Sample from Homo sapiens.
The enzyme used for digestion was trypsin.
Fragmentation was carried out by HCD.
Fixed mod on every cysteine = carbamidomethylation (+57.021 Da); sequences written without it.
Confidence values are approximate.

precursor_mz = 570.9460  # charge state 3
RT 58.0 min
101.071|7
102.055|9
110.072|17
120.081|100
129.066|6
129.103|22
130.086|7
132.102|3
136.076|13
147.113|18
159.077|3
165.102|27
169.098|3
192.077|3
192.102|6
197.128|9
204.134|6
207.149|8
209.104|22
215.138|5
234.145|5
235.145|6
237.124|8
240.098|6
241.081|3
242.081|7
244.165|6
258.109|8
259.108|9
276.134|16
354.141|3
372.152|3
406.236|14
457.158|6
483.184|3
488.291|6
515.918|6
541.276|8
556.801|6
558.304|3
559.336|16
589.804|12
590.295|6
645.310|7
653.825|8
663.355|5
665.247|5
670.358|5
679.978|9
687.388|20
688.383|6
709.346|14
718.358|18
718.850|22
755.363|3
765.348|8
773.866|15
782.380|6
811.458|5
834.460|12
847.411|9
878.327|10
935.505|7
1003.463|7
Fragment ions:
147.113,y1 +K
488.291,y4 +NRA
559.336,y5 +A
687.388,y6 +Q
834.460,y7 +F
935.505,y8 +T
589.804,y10(2+) +NE
653.825,y11(2+) +Q
718.358,y12(2+) +E
782.380,y13(2+) +Q
276.134,b2 +FQ
129.103,y1-H2O
130.086,y1-NH3
670.358,y6-NH3
645.310,y11-NH3(2+)
709.346,y12-H2O(2+)
259.108,b2-NH3
773.866,b13-H2O(2+)
240.098,QE-H2O internal
258.109,QE internal
354.141,EQN-H2O internal
372.152,EQN internal
101.071,imm(Q)
102.055,imm(E)
120.081,imm(F)
Best match: FQEQNETFQANRAK, 99%
Modifications: none | Formula: C73H111N23O25 | Theoretical neutral mass: 1709.8121 Da | Precursor error: +2.3 ppm | Share of listed intensity explained: 53% | Protein match: Golgin subfamily A member 1 (GOLGA1, Q92805) | Organism: Homo sapiens | Stretches of unproven order: N5-E6, N11-A13